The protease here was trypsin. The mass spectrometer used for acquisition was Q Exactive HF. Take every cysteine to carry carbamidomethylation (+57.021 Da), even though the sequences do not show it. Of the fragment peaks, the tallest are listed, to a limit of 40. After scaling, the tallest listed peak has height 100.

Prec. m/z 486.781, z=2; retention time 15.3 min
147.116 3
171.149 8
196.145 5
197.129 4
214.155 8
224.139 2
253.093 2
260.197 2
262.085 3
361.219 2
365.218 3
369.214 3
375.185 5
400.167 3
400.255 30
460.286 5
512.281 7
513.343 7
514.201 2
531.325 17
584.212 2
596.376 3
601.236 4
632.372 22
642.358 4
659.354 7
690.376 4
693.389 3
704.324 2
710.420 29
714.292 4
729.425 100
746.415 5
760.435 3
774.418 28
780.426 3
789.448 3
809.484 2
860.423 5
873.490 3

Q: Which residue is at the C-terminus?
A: Lysine, i.e. K.

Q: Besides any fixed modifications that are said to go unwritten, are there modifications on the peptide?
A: Yes, the following: oxidation on M4.

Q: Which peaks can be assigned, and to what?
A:
  400.255 y4
  513.343 y5 +L
  774.418 y7 +NM[+15.9949]
  873.490 y8 +V
  596.376 y6-CH4SO
  710.420 y7-CH4SO
  809.484 y8-CH4SO
  171.149 a2

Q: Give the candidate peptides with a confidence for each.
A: VVNM[+15.9949]LPGVK
Estimated confidence: near certain

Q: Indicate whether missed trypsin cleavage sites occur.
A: Missed sites: 0.

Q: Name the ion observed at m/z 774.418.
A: Assignment for m/z 774.418: y7, i.e. the last 7 residues (NMLPGVK), charge 1+.